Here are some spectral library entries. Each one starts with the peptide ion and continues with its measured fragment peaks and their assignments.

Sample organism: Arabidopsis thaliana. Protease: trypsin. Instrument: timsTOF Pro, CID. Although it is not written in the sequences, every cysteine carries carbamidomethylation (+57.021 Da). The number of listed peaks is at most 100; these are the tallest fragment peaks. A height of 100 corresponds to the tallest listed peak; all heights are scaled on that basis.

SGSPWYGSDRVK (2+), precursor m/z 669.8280
232.101;1% | 278.105;1% | 284.146;8%
334.142;2% | 345.148;1% | 350.157;1%
355.150;1% | 368.170;1% | 371.175;2% <int. SPW>
377.691;1% | 396.226;1% | 402.287;2% <y3>
403.166;1% | 413.229;2% | 426.221;1%
428.208;1% | 429.241;1% | 446.211;2%
452.208;1% | 467.232;1% | 469.223;3%
481.238;1% | 487.243;3% | 490.739;2%
491.214;2% | 505.761;3% <y8 2+> | 506.235;2%
512.206;1% | 515.271;2% | 517.315;2% <y4>
531.780;1% | 545.278;2% <y9-H2O 2+> | 547.291;1%
547.741;2% | 554.839;2% | 573.278;1%
579.254;2% | 580.304;2% | 585.082;1%
587.333;1% | 587.768;1% <b11-H2O 2+> | 589.302;6%
596.786;1% <b11 2+> | 597.776;1% | 597.834;2%
604.355;10% <y5> | 605.277;2% | 609.326;1%
609.781;1% | 617.293;2% | 618.258;1%
623.306;1% | 626.810;1% | 626.829;1%
633.308;1% | 638.375;1% | 641.301;1%
643.360;2% <y6-H2O> | 650.303;1% | 650.321;1%
653.303;1% | 660.296;1% | 661.375;24% <y6>
678.307;2% | 679.300;2% | 680.342;1%
696.348;1% | 706.304;2% | 743.380;2%
777.685;2% | 806.433;1% <y7-H2O> | 807.423;2%
824.391;1% | 824.436;28% <y7> | 824.503;1%
825.464;3% | 880.444;2% | 883.990;1%
985.417;1% | 1010.523;13% <y8> | 1012.529;3%
1029.470;4% | 1107.573;67% <y9> | 1107.597;6%
1180.543;3% | 1194.602;16% <y10> | 1320.643;10%
1338.665;100% <parent> | 1339.625;5%
How sure: 0.99

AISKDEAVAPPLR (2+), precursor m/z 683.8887
216.140;2% | 216.156;3% | 272.162;2% <b3>
304.132;2% | 312.168;3% | 318.173;1%
322.145;2% | 331.151;1% | 423.300;1%
433.174;2% | 442.199;2% | 443.305;2%
451.198;3% | 465.302;3% | 466.312;1%
482.314;18% <y4> | 483.339;1% | 484.331;2%
487.343;2% | 498.210;2% | 501.244;2%
511.775;3% | 519.261;1% | 531.249;4%
533.279;2% | 536.329;2% <y5-NH3> | 546.799;2%
553.353;15% <y5> | 564.259;2% | 566.277;1%
568.288;2% | 574.812;1% | 575.342;2%
578.804;2% | 582.330;1% | 582.813;2% <y11-H2O 2+>
592.365;2% | 602.330;2% | 612.877;1%
622.227;1% | 627.319;2% | 630.315;1%
630.333;6% | 634.310;1% | 639.877;2%
642.847;4% | 646.239;1% | 647.864;1%
652.416;13% <y6> | 652.436;10% | 652.471;2%
658.287;2% | 666.355;2% | 670.340;2%
672.328;1% | 674.807;1% | 674.906;2%
675.390;3% <parent-NH3 2+> | 675.802;2% | 675.847;3%
687.338;2% | 687.383;2% | 701.348;4%
714.248;2% | 715.366;4% <b7> | 715.395;2%
721.711;2% | 722.367;2% | 723.462;10% <y7>
729.853;2% | 733.403;1% | 740.412;1%
744.490;1% | 777.286;1% | 786.442;3% <a8>
795.406;1% | 796.442;1% <b8-H2O> | 814.434;5% <b8>
852.509;13% <y8> | 854.518;3% | 857.490;1%
858.510;1% | 870.399;1% | 885.457;3% <b9>
885.490;5% | 886.516;2% | 887.499;3%
954.421;1% | 967.532;17% <y9> | 968.472;1%
1000.447;2% | 1018.515;1% | 1074.564;2%
1095.628;6% <y10> | 1149.647;1% | 1182.669;28% <y11>
1184.660;2% | 1287.661;5% | 1323.687;5%
1366.787;100% <parent>
How sure: 0.99

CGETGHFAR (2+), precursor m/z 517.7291
246.159;9% <y2> | 246.166;6% | 262.256;5%
265.653;4% <y4 2+> | 283.114;6% | 296.139;4% <int. TGH>
319.109;5% <a3> | 330.080;5% | 335.683;4% <y6-H2O 2+>
342.162;9% <int. GHF> | 344.688;6% <y6 2+> | 347.110;13% <b3>
348.108;6% | 354.157;6% | 373.206;4%
375.216;3% <y3-H2O> | 376.196;9% <y3-NH3> | 376.208;16%
379.187;6% | 382.698;4% | 391.202;5%
393.230;49% <y3> | 393.252;10% | 397.180;4%
397.681;5% | 401.206;6% | 407.181;10%
409.211;10% <y7 2+> | 410.209;5% | 413.202;6%
419.708;7% | 430.193;5% | 443.203;8%
446.241;6% | 455.217;5% | 459.168;5%
470.256;4% | 480.214;4% | 482.693;6%
487.168;4% <b5-H2O> | 487.207;5% | 488.150;5%
495.225;4% | 497.267;6% | 499.722;5%
500.212;14% | 508.732;33% <parent-H2O 2+> | 508.796;6%
509.287;7% | 510.260;11% | 513.267;12% <y4-NH3>
514.247;5% | 515.300;4% | 528.293;4%
530.287;40% <y4> | 530.303;9% | 532.278;8%
532.292;9% | 540.200;4% | 554.255;7%
570.278;8% <y5-NH3> | 570.296;8% | 587.312;67% <y5>
587.342;15% | 594.273;4% | 597.217;8%
608.276;6% | 614.243;13% <a6> | 617.247;4%
619.341;4% | 629.187;5% | 642.235;9% <b6>
643.282;4% | 671.348;4% | 688.355;17% <y6>
688.365;82% | 689.392;4% | 734.346;5%
734.372;5% | 749.380;5% | 758.420;4%
773.273;4% | 774.366;14% | 774.387;5%
785.383;4% | 789.308;13% <b7> | 792.376;4%
799.384;5% <y7-H2O> | 799.407;5% | 807.367;5%
817.409;35% <y7> | 838.391;5% | 844.341;3%
874.355;3% | 874.426;100% <y8> | 874.459;4%
884.401;5% | 1016.447;73% | 1017.431;59%
1034.461;60% <parent>
How sure: 0.99

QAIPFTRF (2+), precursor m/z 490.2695
245.130;2% <int. PF> | 295.181;4% <b3-H2O> | 305.162;5% <y2-NH3>
313.191;2% <b3> | 345.196;1% | 346.174;1%
347.194;2% | 379.419;4% | 386.549;2%
402.209;2% | 406.221;2% | 423.248;8%
442.255;1% | 481.235;3% | 481.792;2%
485.265;2% | 495.328;2% | 502.290;2%
503.276;6% | 503.305;1% | 520.296;13%
547.291;2% | 553.281;2% <y4-NH3> | 554.287;2%
570.309;20% <y4> | 600.339;2% | 602.369;2%
633.334;2% | 634.379;3% | 634.402;3%
650.309;1% | 650.337;19% <y5-NH3> | 651.359;1%
656.450;1% | 667.366;100% <y5> | 667.382;7%
668.313;2% | 668.494;1% | 704.396;1%
737.428;1% | 776.391;2% | 780.451;18% <y6>
782.429;2% | 796.357;1% | 806.541;1%
808.392;1% | 814.461;9% <b7> | 835.445;1%
851.487;2% <y7> | 852.603;3% | 854.515;2%
961.538;11% | 963.529;2% | 963.558;2%
How sure: 0.99